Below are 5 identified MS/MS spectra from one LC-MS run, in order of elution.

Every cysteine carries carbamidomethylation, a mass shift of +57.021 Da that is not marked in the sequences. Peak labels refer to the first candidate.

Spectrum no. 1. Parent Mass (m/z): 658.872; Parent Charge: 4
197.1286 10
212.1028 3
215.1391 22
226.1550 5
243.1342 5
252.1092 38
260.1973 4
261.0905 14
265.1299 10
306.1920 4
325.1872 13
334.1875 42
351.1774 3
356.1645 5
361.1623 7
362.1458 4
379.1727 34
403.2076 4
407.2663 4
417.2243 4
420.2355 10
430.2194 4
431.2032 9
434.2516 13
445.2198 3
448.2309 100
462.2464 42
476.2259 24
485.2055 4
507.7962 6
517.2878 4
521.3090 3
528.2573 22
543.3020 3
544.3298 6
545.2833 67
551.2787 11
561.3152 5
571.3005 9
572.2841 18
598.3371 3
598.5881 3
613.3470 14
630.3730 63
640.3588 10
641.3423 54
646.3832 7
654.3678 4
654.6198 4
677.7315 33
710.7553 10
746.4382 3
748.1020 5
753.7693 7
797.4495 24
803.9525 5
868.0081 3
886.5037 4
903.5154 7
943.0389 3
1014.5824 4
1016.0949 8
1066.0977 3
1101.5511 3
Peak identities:
260.20 → y2
646.38 → y11²⁺
746.44 → y13²⁺
803.95 → y14²⁺
868.01 → y15²⁺
903.52 → y16²⁺
1016.09 → y18²⁺
677.73 → y18³⁺
710.76 → y19³⁺
753.77 → y20³⁺
797.45 → y21³⁺
598.34 → y21⁴⁺
243.13 → b2
571.30 → b10²⁺
356.16 → b3-H2O
485.21 → b4-H2O
215.14 → a2
654.37 → prec-H2O⁴⁺
654.62 → prec-NH3⁴⁺
598.59 → y21⁴⁺ 13C
First choice: EIMEVPKAKDTVYTKGRVMPVLK
Certainty: high
Elemental formula: C118H202N30O33S2; From protein: Beta-casein (CSN2, P05814); Measured neutral mass: 2631.459 Da

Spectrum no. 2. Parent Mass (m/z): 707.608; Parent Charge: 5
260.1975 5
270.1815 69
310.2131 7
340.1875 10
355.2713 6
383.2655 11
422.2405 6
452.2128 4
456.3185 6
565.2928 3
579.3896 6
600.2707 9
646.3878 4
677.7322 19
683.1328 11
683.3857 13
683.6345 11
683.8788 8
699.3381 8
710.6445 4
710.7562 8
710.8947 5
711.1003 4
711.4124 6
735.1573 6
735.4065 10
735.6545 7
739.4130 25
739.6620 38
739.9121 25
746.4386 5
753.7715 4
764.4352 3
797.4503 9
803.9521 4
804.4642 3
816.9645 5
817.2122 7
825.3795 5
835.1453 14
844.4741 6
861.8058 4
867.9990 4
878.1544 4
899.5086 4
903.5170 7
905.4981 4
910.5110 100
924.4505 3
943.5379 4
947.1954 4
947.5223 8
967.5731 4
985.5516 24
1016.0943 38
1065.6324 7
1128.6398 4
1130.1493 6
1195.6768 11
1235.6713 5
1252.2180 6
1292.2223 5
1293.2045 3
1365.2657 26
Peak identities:
260.20 → y2
456.32 → y4
646.39 → y11²⁺
746.44 → y13²⁺
803.95 → y14²⁺
868.00 → y15²⁺
903.52 → y16²⁺
967.57 → y17²⁺
1016.09 → y18²⁺
677.73 → y18³⁺
1065.63 → y19²⁺
710.76 → y19³⁺
1130.15 → y20²⁺
753.77 → y20³⁺
1195.68 → y21²⁺
797.45 → y21³⁺
1252.22 → y22²⁺
835.15 → y22³⁺
878.15 → y23³⁺
1365.27 → y24²⁺
910.51 → y24³⁺
985.55 → y26³⁺
270.18 → b3
383.27 → b4
579.39 → b6
355.27 → a4
310.21 → VLP internal
340.19 → PEI internal
422.24 → PVPQ internal
452.21 → PQPE internal
600.27 → PEIME internal
699.34 → PEIMEV internal
First choice: AVVLPVPQPEIMEVPKAKDTVYTKGRVMPVLK with an M+1 precursor
Certainty: high
Elemental formula: C162H274N40O43S2; From protein: Beta-casein (CSN2, P05814); Measured neutral mass: 3533.004 Da (M+1 peak)

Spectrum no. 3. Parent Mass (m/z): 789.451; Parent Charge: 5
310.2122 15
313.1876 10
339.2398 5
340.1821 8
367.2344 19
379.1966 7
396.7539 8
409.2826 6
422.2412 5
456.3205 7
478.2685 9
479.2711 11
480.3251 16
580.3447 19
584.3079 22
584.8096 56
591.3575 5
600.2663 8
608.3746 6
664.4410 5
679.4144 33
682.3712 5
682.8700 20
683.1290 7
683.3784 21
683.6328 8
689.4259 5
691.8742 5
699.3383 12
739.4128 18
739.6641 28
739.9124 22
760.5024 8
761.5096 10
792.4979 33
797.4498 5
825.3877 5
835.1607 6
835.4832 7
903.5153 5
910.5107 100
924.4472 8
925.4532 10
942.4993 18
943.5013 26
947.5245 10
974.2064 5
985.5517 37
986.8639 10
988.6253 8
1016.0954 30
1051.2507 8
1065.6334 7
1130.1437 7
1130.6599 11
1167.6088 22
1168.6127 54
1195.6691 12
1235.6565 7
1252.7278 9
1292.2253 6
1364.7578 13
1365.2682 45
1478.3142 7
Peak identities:
456.32 → y4
903.52 → y16²⁺
1016.10 → y18²⁺
1065.63 → y19²⁺
1130.14 → y20²⁺
1195.67 → y21²⁺
797.45 → y21³⁺
1365.27 → y24²⁺
910.51 → y24³⁺
1478.31 → y26²⁺
1051.25 → y28³⁺
313.19 → b3
580.34 → b6
679.41 → b7
792.50 → b8
988.63 → b10
310.21 → VLP internal
367.23 → PAVV internal
409.28 → VVLP internal
699.34 → PEIMEV internal
First choice: LAQPAVVLPVPQ(deam)PEIMEVPKAKDTVYTKGRVMPVLK
Certainty: high
Elemental formula: C181H304N44O49S2; From protein: Beta-casein (CSN2, P05814); Measured neutral mass: 3942.219 Da

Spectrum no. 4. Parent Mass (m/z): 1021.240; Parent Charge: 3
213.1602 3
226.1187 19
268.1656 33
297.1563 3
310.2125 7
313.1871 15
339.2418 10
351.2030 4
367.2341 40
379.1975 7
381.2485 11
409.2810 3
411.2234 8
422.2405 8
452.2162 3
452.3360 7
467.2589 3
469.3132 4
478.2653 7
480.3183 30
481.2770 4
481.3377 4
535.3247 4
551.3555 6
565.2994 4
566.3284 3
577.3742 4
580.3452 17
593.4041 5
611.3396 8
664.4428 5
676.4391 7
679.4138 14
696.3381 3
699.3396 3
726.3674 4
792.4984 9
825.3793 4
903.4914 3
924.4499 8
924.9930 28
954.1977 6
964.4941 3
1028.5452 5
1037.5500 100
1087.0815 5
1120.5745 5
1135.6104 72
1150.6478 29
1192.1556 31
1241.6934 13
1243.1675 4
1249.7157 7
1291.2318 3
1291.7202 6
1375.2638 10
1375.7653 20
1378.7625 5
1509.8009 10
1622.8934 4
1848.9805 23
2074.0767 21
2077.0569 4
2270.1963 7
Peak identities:
411.22 → y3
611.34 → y5
726.37 → y6
1150.65 → y10
1249.72 → y11
1378.76 → y12
1509.80 → y13
1622.89 → y14
1848.98 → y16
924.99 → y16²⁺
2074.08 → y18
1037.55 → y18²⁺
1087.08 → y19²⁺
2270.20 → y20
1135.61 → y20²⁺
1192.16 → y21²⁺
1241.69 → y22²⁺
1291.23 → y23²⁺
1375.26 → y25²⁺
313.19 → b3
481.28 → b5
580.35 → b6
679.41 → b7
792.50 → b8
1028.55 → y18-H2O²⁺
213.16 → VL internal
226.12 → QP internal
268.17 → PAV internal
297.16 → AQP internal
310.21 → VLP internal
367.23 → PAVV internal
409.28 → VVLP internal
422.24 → PVPQ internal
452.22 → PQPE internal
480.32 → PAVVL internal
565.30 → PQPEI internal
577.37 → PAVVLP internal
696.34 → PQPEIM internal
699.34 → PEIMEV internal
1375.77 → y25²⁺ 13C
First choice: LAQPAVVLPVPQPEIMEVPKAKDTVYTK
Certainty: very high
Elemental formula: C141H233N33O40S; From protein: Beta-casein (CSN2, P05814); Measured neutral mass: 3060.698 Da

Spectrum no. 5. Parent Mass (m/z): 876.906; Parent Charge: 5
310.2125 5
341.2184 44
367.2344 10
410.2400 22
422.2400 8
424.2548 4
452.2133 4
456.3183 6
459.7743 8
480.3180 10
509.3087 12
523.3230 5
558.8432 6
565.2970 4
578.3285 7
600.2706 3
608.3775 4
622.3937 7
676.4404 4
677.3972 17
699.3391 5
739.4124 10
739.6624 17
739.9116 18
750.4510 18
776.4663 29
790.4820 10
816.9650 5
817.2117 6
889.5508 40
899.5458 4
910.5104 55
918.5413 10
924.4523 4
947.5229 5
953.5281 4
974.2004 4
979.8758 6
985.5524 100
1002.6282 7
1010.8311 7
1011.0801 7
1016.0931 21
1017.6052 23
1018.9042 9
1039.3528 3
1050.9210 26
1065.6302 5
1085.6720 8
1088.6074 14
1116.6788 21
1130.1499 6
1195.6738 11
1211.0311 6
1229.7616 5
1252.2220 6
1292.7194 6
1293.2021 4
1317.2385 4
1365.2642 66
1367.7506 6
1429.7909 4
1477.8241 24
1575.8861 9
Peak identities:
456.32 → y4
899.55 → y8
1016.09 → y18²⁺
1065.63 → y19²⁺
1130.15 → y20²⁺
1195.67 → y21²⁺
1252.22 → y22²⁺
1365.26 → y24²⁺
910.51 → y24³⁺
1477.82 → y26²⁺
985.55 → y26³⁺
1575.89 → y28²⁺
1050.92 → y28³⁺
1088.61 → y29³⁺
341.22 → b3
622.39 → b6
750.45 → b7
918.54 → b9
1017.61 → b10
1116.68 → b11
1229.76 → b12
310.21 → VLP internal
367.23 → PAVV internal
410.24 → PLAQ internal
422.24 → PVPQ internal
452.21 → PQPE internal
480.32 → PAVVL internal
565.30 → PQPEI internal
578.33 → PLAQPA internal
600.27 → PEIME internal
699.34 → PEIMEV internal
First choice: NILPLAQPAVVLPVPQPEIMEVPKAKDTVYTKGRVMPVLK with an M+1 precursor
Certainty: high
Elemental formula: C202H340N50O53S2; From protein: Beta-casein (CSN2, P05814); Measured neutral mass: 4379.494 Da (M+1 peak)

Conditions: The origin of the sample is Homo sapiens. Recorded for this sample: material: breast milk. For these spectra the fragmentation method was HCD.